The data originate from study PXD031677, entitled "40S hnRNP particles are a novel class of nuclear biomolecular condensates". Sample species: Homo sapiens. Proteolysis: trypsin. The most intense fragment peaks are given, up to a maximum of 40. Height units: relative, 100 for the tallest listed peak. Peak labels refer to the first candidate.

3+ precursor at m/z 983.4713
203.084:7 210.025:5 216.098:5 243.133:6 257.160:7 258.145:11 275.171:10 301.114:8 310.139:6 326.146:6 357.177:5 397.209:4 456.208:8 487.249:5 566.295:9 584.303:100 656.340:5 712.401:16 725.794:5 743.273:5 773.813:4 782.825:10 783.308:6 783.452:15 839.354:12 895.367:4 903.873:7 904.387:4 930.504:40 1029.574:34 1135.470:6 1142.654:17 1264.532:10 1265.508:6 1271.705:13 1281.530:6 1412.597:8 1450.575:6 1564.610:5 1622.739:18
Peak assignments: {"y2 +QK": 275.171, "y4 +PD": 487.249, "y5 +P": 584.303, "y6 +K": 712.401, "y8 +FA": 930.504, "y9 +V": 1029.574, "y10 +I": 1142.654, "y11 +E": 1271.705, "b2 +AM": 203.084, "b10": 1135.470, "b11 +E": 1264.532, "b13 +GE": 1450.575, "b13^2": 725.794, "b14 +N": 1564.610, "b14^2": 782.825, "b15^2 +I": 839.354, "b16^2 +E": 903.873, "y2-H2O": 257.160, "y2-NH3": 258.145, "y5-H2O": 566.295, "b14-H2O^2": 773.813, "b16-NH3^2": 895.367, "internal LE": 243.133, "internal GEN": 301.114, "internal PPD": 310.139, "internal ENI": 357.177}
Best candidate: AMEEM[Oxidation]NGKDLEGENIEIVFAKPPDQK
ID confidence: 0.95
Formula: C126H202N32O45S2
Monoisotopic mass: 2947.3943 Da
Precursor error: -0.8 ppm
Explained intensity: 78%
Cleavages seen: 13 of 25
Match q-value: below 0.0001
Taxon: Homo sapiens